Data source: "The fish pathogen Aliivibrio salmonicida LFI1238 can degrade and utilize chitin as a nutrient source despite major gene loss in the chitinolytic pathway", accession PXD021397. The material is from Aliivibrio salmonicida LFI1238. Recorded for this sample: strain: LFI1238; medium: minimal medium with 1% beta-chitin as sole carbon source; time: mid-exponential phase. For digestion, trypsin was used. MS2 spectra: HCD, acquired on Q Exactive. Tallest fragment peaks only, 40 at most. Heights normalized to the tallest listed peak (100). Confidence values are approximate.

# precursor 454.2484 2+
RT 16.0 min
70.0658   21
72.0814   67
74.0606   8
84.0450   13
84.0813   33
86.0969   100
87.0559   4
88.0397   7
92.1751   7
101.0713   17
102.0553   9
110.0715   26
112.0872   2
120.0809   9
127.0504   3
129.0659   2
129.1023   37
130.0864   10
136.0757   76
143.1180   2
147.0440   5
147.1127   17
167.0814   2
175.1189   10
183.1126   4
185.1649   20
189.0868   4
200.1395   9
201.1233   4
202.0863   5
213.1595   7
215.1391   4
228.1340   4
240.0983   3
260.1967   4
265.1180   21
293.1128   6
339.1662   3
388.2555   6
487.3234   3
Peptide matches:
1. YEQVGAIK | confident, 98%
Mods: none | Elemental formula: C41H66N10O13 | Error: +1.3 ppm | Share of listed intensity explained: 73% | Backbone bonds with an ion: 5 of 7 | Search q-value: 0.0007 | Protein: Polyribonucleotide nucleotidyltransferase (pnp, B6ENE6) | Position in protein: 268-275 | Protein's organism: Aliivibrio salmonicida
Fragment annotation: 72.0814 V immonium | 84.0450 E-H2O immonium | 84.0813 K-NH3 immonium | 86.0969 L/I immonium | 101.0713 Q immonium | 102.0553 E immonium | 129.0659 internal GA | 129.1023 y1-H2O+ | 130.0864 y1-NH3+ | 136.0757 Y immonium | 147.1127 y1+ | 200.1395 internal QV-CO | 228.1340 internal QV | 260.1967 y2+ | 265.1180 a2+ | 293.1128 b2+ | 388.2555 y4+ | 487.3234 y5+